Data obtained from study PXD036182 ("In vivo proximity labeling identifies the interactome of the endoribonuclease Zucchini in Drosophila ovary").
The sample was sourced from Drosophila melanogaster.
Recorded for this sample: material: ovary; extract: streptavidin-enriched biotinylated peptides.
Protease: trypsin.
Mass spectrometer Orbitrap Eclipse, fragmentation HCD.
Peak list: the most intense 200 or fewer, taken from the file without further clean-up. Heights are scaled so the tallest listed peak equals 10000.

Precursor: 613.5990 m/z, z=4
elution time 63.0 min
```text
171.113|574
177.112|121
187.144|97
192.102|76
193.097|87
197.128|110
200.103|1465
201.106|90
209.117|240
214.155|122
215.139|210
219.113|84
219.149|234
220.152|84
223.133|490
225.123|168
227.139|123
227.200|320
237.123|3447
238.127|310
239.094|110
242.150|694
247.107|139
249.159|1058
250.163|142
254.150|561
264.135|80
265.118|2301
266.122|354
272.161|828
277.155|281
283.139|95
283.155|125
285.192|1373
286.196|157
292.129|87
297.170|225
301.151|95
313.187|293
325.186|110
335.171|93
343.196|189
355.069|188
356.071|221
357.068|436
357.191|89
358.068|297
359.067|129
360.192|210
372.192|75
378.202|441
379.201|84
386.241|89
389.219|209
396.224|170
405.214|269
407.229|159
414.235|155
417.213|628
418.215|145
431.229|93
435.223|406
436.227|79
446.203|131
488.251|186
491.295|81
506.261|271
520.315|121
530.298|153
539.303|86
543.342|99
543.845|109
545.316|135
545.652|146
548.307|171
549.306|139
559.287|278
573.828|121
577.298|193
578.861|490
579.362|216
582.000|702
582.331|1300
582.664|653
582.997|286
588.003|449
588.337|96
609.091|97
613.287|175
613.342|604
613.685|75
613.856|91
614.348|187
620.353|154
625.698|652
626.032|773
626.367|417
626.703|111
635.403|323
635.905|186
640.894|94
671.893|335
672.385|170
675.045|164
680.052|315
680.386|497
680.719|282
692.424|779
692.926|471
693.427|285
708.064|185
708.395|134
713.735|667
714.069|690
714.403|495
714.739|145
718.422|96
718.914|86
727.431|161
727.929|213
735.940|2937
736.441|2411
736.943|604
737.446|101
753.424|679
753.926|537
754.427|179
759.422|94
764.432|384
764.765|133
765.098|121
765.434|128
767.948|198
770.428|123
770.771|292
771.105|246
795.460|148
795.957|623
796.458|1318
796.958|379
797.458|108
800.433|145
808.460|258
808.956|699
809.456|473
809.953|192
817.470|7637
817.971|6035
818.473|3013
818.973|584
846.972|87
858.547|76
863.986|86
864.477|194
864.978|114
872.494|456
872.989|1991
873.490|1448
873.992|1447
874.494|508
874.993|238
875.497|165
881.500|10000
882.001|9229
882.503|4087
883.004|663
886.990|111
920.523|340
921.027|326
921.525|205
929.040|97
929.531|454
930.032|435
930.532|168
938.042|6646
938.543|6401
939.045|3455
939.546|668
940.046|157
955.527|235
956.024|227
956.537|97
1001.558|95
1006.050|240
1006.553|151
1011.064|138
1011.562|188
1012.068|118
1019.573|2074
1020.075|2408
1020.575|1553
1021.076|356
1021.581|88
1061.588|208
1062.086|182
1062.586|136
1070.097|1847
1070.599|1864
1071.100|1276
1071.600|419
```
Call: AAGITYIQYSNIAARILRESLK
Conf.: 0.99
PTMs: none
Calculated mass: 2450.3645 Da
Precursor mass error: +1.0 ppm
Intensity explained: 84%
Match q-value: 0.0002
From protein: Protein stunted (sun, Q9VXN2)
Protein positions: 6-27
Order not shown by the fragments: A1-G3, A14-R15, L17-K22
Fragment matches: 171.11 internal GI, 187.14 internal IT-CO, 197.13 internal IT-H2O, 200.10 b3+, 201.11 b3+ isotope, 214.16 internal IQ-CO, 215.14 internal IT, 237.12 internal TY-CO, 238.13 internal TY-CO isotope, 242.15 internal IQ, 247.11 internal TY-H2O, 249.16 y6+++, 254.15 internal GIT-H2O, 264.14 internal QY-CO, 265.12 internal TY, 266.12 internal TY isotope, 272.16 internal GIT, 277.16 internal YI, 285.19 a4+, 286.20 a4+ isotope, 292.13 internal QY, 313.19 b4+, 343.20 internal AGIT, 360.19 internal ITY-H2O, 378.20 internal ITY, 386.24 y10+++, 396.22 b5-H2O+, 405.21 internal YIQ, 414.24 b5+, 435.22 internal GITY, 436.23 internal GITY isotope, 506.26 internal TYIQ, 543.34 y9++, 543.85 y9++ isotope, 545.32 y14+++, 545.65 y14+++ isotope, 549.31 a6+, 559.29 b6-H2O+, 577.30 b6+, 578.86 y10++, 579.36 y10++ isotope, 588.00 y15+++, 588.34 y15+++ isotope, 609.09 precursor-H2O++++, 625.70 y16+++, 626.03 y16+++ isotope, 626.37 y16+++ 2nd isotope, 626.70 y16+++ 3rd isotope, 635.40 y11++, 635.91 y11++ isotope, 680.05 y17+++, 680.39 y17+++ isotope, 680.72 y17+++ 2nd isotope, 692.42 y12++, 692.93 y12++ isotope, 693.43 y12++ 2nd isotope, 713.74 y18+++, 714.07 y18+++ isotope, 714.40 y18+++ 2nd isotope, 714.74 y18+++ 3rd isotope, 727.43 y13-NH3++, 727.93 y13-NH3++ isotope, 735.94 y13++, 736.44 y13++ isotope, 736.94 y13++ 2nd isotope, 737.45 y13++ 3rd isotope, 800.43 b8-H2O+, 808.46 y14-H2O++, 808.96 y14-NH3++, 809.46 y14-NH3++ isotope, 809.95 y14-NH3++ 2nd isotope, 817.47 y14++, 817.97 y14++ isotope, 818.47 y14++ 2nd isotope, 818.97 y14++ 3rd isotope, 858.55 y7+, 872.49 y15-H2O++, 872.99 y15-NH3++, 873.49 y15-NH3++ isotope, 873.99 y15-NH3++ 2nd isotope, 874.49 y15-NH3++ 3rd isotope, 881.50 y15++, 882.00 y15++ isotope, 882.50 y15++ 2nd isotope, 883.00 y15++ 3rd isotope, 929.04 y16-H2O++, 929.53 y16-NH3++, 930.03 y16-NH3++ isotope, 930.53 y16-NH3++ 2nd isotope, 938.04 y16++, 938.54 y16++ isotope, 939.05 y16++ 2nd isotope, 939.55 y16++ 3rd isotope, 1011.06 y17-NH3++, 1011.56 y17-NH3++ isotope, 1012.07 y17-NH3++ 2nd isotope, 1019.57 y17++, 1020.08 y17++ isotope, 1020.58 y17++ 2nd isotope, 1021.08 y17++ 3rd isotope, 1061.59 y18-NH3++, 1062.09 y18-NH3++ isotope, 1062.59 y18-NH3++ 2nd isotope, 1070.10 y18++, 1070.60 y18++ isotope, 1071.10 y18++ 2nd isotope, 1071.60 y18++ 3rd isotope